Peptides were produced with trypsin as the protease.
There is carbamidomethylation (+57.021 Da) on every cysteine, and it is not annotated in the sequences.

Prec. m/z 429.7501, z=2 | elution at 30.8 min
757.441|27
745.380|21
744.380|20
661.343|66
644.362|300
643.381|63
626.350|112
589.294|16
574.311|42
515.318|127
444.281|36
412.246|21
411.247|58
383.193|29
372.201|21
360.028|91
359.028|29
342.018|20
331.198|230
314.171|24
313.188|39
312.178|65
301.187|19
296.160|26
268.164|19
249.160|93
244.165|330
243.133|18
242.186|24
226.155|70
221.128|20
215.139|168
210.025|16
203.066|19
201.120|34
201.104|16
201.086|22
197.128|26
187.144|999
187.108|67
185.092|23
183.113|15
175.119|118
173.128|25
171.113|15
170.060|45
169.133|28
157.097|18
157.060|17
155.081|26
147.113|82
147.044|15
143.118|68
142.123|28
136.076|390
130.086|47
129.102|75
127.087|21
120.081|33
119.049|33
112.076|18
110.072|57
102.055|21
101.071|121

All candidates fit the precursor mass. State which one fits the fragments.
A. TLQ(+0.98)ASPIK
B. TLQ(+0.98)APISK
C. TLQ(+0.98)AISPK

C, TLQ(+0.98)AISPK. For the b and y ions, the match counts are 6 for A, 6 for B and 8 for C.

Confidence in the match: 99%
Annotation: {"y1-H2O": 129.10, "y1-NH3": 130.09, "y1": 147.11, "int SP-CO": 157.10, "int SP": 185.09, "a2": 187.14, "b2-H2O": 197.13, "int Q(+0.98)A": 201.09, "b2": 215.14, "y2-H2O": 226.16, "int LQ(+0.98)": 243.13, "y2": 244.17, "y5-H2O^2+": 249.16, "y3-H2O": 313.19, "y3-NH3": 314.17, "y3": 331.20, "y4": 444.28, "y5": 515.32, "y6-H2O": 626.35, "y6": 644.36, "y7": 757.44}